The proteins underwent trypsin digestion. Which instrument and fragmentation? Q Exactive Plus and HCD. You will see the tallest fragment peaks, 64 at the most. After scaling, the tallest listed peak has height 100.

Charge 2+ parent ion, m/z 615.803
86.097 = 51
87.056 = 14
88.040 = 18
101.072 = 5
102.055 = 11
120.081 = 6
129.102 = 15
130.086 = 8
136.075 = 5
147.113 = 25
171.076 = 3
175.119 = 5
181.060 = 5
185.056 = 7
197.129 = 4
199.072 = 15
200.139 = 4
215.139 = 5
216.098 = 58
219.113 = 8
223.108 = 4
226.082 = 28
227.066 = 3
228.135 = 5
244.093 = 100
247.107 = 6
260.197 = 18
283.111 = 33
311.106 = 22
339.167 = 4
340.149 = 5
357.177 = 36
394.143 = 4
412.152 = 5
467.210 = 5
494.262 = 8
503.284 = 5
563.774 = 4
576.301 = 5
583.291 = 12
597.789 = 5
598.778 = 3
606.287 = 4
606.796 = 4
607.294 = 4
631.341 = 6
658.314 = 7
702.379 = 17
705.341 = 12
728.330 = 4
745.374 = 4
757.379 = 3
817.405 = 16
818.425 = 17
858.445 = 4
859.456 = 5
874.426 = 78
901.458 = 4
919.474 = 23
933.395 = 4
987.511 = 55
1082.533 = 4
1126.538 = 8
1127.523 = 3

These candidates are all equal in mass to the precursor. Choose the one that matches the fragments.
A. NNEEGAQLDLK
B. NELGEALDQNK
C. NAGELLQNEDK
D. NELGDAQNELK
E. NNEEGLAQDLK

NELGDAQNELK, option D. b and y ions that find a matching peak: 2 for A, 7 for B, 2 for C, 11 for D and 4 for E.

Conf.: secure
What each peak is: 147.113 y1, 260.197 y2, 503.284 y4, 631.341 y5, 702.379 y6, 817.405 y7, 874.426 y8, 987.511 y9, 494.262 y9^2, 244.093 b2, 357.177 b3, 129.102 y1-H2O, 130.086 y1-NH3, 226.082 b2-H2O, 227.066 b2-NH3, 339.167 b3-H2O, 340.149 b3-NH3, 87.056 a1, 216.098 a2, 606.796 precursor-H2O^2, 607.294 precursor-NH3^2, 86.097 imm L/I, 88.040 imm D, 101.072 imm Q, 102.055 imm E
Likely co-fragmented peptide: M(+15.99)YTIENSDIK (2+), giving 311.106 b2, 412.152 b3, 576.301 y5, 705.341 y6, 818.425 y7, 919.474 y8, 1082.533 y9